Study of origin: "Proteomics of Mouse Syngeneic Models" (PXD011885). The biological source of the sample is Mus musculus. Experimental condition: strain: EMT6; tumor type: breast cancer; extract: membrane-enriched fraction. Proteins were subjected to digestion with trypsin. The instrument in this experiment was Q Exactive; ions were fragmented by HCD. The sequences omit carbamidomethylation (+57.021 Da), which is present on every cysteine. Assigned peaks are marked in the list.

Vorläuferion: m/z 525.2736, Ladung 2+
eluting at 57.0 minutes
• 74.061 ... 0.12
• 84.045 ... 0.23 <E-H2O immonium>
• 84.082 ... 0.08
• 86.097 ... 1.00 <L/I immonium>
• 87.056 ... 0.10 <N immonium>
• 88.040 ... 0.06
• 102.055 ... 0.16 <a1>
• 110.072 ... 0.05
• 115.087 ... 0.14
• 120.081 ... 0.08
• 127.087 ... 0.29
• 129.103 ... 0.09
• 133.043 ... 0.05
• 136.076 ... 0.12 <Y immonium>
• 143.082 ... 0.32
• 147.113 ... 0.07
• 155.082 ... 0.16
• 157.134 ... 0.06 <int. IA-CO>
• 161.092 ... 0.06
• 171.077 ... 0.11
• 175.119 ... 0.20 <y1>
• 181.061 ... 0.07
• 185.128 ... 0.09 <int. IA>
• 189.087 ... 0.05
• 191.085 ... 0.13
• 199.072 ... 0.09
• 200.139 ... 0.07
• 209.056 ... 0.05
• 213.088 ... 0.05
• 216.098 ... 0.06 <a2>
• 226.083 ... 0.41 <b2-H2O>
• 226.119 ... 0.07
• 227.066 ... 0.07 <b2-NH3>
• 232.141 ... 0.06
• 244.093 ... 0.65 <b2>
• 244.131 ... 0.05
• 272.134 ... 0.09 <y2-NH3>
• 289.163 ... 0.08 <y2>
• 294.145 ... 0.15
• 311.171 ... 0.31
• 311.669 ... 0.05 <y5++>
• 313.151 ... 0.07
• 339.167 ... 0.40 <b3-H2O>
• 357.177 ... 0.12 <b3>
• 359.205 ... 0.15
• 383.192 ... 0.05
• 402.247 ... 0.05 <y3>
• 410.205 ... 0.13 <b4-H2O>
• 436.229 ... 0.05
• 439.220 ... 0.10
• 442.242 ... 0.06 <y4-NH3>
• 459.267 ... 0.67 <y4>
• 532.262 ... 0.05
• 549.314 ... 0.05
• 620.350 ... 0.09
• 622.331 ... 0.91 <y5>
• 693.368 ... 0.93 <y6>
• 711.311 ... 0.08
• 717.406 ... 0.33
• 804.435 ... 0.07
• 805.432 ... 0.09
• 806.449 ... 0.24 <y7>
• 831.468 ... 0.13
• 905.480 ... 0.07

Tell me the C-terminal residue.
Arginine, written R.

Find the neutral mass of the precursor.
Result 1048.533 Da; calc: (m/z − 1.00728) × 2.

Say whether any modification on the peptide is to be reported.
No reportable modification.

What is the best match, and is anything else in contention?
1. ENIAYGLNR (confidence 99%)